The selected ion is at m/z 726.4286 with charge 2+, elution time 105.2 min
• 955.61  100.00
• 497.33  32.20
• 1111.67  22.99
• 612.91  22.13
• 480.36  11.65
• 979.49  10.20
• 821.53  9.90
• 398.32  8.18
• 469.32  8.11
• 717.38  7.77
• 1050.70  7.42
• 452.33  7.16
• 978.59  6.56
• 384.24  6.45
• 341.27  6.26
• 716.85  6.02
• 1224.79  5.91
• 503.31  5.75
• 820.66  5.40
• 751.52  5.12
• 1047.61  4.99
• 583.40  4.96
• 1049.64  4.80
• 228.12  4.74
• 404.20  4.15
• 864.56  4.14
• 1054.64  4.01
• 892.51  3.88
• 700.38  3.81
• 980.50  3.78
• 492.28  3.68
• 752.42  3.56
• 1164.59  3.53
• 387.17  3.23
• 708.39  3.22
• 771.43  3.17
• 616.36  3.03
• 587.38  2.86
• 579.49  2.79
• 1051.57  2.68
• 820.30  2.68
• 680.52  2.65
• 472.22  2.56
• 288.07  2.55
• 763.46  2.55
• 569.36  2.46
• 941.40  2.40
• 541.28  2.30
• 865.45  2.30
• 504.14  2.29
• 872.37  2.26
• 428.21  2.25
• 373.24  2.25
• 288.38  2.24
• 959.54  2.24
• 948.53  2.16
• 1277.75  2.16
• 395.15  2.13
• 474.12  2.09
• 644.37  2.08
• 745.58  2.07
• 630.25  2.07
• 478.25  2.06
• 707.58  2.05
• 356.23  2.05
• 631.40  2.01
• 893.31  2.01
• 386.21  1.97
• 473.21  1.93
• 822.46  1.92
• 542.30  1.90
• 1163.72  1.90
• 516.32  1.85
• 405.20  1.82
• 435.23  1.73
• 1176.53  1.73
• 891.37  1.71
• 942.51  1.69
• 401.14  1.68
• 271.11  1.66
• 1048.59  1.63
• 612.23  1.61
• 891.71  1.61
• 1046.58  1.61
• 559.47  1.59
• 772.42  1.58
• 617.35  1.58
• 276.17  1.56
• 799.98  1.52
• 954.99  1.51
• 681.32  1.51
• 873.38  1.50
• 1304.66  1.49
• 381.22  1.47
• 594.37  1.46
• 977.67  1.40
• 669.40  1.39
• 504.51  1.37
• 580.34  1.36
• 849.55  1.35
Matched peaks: 288.38 [y2], 644.37 [y5], 745.58 [y6], 373.24 [y6^2], 955.61 [y8], 1054.64 [y9], 1111.67 [y10], 1224.79 [y11], 612.91 [y11^2], 228.12 [b2], 341.27 [b3], 398.32 [b4], 497.33 [b5], 707.58 [b7], 1049.64 [b10], 1277.75 [b12], 480.36 [b5-NH3], 469.32 [a5]
Top candidate: NIIGVPLTQLDLR 0.99
Mods: none | Molecular formula: C65H114N18O19 | Precursor error: -5.6 ppm | Explained intensity: 50% | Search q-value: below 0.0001 | Organism: Prymnesium parvum | Neutral mass: 1450.843 Da | Stretches of unproven order: N1-I2, P6-L7, Q9-L10

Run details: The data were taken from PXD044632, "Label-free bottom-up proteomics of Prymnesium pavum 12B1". This one is from Prymnesium parvum. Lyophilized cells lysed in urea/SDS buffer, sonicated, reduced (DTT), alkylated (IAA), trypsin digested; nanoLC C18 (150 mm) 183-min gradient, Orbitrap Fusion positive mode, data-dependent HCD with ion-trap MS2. Recorded for this sample: strain: 12B1; material: lyophilized cell pellet; extract: tryptic peptides (urea/SDS lysate). The sample was digested using trypsin. Peptides were fragmented with CID and the spectra were recorded on Orbitrap Fusion. Fragments were measured at unit resolution, so match them within 0.5 m/z.